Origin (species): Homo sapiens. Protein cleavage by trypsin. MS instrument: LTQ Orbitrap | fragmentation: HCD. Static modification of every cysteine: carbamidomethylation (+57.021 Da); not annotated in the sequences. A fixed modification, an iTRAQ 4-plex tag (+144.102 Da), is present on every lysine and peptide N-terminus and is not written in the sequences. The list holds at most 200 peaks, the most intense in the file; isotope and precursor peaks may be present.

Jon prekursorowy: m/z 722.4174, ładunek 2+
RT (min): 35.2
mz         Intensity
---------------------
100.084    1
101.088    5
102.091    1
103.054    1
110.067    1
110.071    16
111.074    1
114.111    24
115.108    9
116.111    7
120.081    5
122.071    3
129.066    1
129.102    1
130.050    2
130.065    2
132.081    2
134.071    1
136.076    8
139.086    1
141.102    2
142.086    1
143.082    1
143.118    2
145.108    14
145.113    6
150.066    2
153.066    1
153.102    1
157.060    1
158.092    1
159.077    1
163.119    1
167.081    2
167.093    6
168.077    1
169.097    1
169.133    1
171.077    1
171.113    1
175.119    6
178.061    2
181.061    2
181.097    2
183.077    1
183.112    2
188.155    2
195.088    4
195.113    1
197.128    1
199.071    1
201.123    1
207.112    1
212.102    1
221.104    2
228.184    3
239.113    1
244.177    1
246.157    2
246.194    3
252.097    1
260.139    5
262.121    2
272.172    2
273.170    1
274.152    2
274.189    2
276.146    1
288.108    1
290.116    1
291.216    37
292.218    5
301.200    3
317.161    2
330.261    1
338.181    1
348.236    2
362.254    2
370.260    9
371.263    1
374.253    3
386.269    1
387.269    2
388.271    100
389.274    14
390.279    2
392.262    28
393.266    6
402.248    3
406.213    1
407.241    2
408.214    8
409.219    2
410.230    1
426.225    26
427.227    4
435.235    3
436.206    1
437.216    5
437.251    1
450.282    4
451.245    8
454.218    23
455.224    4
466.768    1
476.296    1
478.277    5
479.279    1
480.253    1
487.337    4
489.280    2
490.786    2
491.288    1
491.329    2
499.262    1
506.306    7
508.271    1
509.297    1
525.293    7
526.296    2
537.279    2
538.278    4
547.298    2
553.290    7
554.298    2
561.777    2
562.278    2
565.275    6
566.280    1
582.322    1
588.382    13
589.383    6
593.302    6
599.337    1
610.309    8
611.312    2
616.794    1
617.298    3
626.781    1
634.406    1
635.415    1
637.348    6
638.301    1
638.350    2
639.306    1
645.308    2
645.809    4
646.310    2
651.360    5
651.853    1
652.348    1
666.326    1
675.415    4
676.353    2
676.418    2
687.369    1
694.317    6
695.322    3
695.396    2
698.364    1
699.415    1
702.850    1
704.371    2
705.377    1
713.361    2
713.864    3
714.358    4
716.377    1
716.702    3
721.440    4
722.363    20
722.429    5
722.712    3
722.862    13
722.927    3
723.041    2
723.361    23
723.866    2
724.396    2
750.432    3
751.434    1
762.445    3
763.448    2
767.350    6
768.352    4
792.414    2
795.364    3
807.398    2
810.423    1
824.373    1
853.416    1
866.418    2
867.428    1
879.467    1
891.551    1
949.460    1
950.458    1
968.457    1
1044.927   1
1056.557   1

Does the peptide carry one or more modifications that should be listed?
Yes, list deamidation on N1.

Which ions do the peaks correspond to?
110.071 imm. H, 111.074 imm. H 13C, 114.111 reporter, 115.108 reporter, 116.111 reporter, 120.081 imm. F, 143.118 internal-GI-CO, 167.093 internal-GH-CO, 169.133 internal-VP-CO, 171.113 internal-GI, 183.112 internal-IS-H2O, 195.088 internal-GH, 197.128 internal-VP, 201.123 internal-IS, 260.139 b1, 274.189 y1-NH3, 291.216 y1, 292.218 y1 13C, 317.161 b2, 370.260 y2-H2O, 371.263 y2-H2O 13C, 388.271 y2, 389.274 y2 13C, 390.279 y2 13C2, 407.241 internal-HVGI, 426.225 a3, 427.227 a3 13C, 436.206 b3-H2O, 454.218 b3, 455.224 b3 13C, 487.337 y3, 525.293 a4, 526.296 a4 13C, 553.290 b4, 554.298 b4 13C, 610.309 b5, 611.312 b5 13C, 634.406 y4, 635.415 y4 13C, 792.414 b7-H2O, 810.423 b7, 891.551 y7, 1056.557 b9

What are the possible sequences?
N[Deamidated]GHVGISFVPK - near certain, 99%